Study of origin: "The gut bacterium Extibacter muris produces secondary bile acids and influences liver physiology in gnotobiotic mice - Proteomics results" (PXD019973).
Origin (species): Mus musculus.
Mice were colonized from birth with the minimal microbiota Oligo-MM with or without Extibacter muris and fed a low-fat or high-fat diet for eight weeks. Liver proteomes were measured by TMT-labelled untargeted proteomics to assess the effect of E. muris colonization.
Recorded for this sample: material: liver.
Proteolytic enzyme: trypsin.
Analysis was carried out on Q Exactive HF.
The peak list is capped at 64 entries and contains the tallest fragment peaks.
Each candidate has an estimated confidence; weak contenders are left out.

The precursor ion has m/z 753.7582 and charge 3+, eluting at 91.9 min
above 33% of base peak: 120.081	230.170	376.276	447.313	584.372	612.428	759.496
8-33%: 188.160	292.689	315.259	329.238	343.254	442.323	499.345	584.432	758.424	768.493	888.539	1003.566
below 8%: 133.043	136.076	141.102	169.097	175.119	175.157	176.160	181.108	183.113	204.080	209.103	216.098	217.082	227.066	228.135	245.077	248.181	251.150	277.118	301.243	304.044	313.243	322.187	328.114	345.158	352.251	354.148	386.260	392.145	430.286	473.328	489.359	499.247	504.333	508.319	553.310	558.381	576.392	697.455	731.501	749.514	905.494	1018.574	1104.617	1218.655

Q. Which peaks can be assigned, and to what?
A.
376.276 y1 +K[TMT6plex]
447.313 y2 +A
584.372 y3 +H
292.689 y3^2
697.455 y4 +I
768.493 y5 +A
343.254 b1 +[TMT6plex]-L
442.323 b2 +V
499.345 b3 +G
612.428 b4 +L
759.496 b5 +F
888.539 b6 +E
1003.566 b7 +D
1104.617 b8 +T
1218.655 b9 +N
430.286 y2-NH3
315.259 a1
584.432 a4
731.501 a5
181.108 int HA-CO
209.103 int HA
216.098 int TN
217.082 int DT
227.066 int ED-H2O
228.135 int NL
245.077 int ED
251.150 int IH
277.118 int FE
322.187 int AIH
345.158 int LC[Carbamidomethyl]A
392.145 int FED
120.081 imm. F
133.043 imm. C(cam)
230.170 intact tag

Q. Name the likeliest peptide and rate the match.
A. {"[TMT6plex]-LVGLFEDTNLC[Carbamidomethyl]AIHAK[TMT6plex]": "99%"}